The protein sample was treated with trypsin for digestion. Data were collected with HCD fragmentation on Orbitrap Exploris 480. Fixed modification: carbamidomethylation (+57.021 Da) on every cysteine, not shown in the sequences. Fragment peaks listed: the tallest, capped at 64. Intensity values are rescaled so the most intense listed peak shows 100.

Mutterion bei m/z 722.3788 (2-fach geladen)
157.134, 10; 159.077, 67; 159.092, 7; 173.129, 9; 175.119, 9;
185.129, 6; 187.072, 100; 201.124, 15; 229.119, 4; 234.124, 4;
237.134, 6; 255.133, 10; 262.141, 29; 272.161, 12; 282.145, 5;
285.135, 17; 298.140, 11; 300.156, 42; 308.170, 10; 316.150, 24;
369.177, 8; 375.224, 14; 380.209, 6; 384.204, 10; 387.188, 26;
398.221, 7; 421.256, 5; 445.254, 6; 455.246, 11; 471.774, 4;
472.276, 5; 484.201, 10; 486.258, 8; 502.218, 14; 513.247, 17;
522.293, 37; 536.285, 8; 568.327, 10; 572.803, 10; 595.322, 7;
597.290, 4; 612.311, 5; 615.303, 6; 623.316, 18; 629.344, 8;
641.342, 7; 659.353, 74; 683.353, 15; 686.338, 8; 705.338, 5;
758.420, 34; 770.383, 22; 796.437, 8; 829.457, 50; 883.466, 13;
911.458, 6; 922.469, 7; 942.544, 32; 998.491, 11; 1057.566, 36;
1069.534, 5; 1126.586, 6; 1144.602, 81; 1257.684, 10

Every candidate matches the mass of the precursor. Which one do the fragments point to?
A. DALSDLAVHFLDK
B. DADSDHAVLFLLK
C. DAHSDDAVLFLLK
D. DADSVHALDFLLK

Which one? A, DALSDLAVHFLDK.

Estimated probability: 0.99
Fragment ions:
* 157.134 = internal-AL-CO
* 159.077 = a(2)
* 173.129 = internal-LS-CO
* 185.129 = internal-AL
* 187.072 = b(2)
* 201.124 = internal-LS
* 229.119 = internal-DL
* 237.134 = internal-VH
* 262.141 = y(2)
* 272.161 = a(3)
* 282.145 = b(3)-H2O
* 285.135 = internal-HF
* 298.140 = internal-LSD-H2O
* 300.156 = b(3)
* 308.170 = internal-AVH
* 316.150 = internal-LSD
* 369.177 = b(4)-H2O
* 375.224 = y(3)
* 384.204 = internal-VHF
* 387.188 = b(4)
* 398.221 = internal-HFL
* 421.256 = internal-LAVH
* 471.774 = y(8)++
* 484.201 = b(5)-H2O
* 502.218 = b(5)
* 513.247 = internal-HFLD
* 522.293 = y(4)
* 572.803 = y(10)++
* 597.290 = b(6)-H2O
* 615.303 = b(6)
* 629.344 = y(11)++
* 641.342 = y(5)-H2O
* 659.353 = y(5)
* 686.338 = b(7)
* 758.420 = y(6)
* 829.457 = y(7)
* 922.469 = b(9)
* 942.544 = y(8)
* 1057.566 = y(9)
* 1069.534 = b(10)
* 1126.586 = y(10)-H2O
* 1144.602 = y(10)
* 1257.684 = y(11)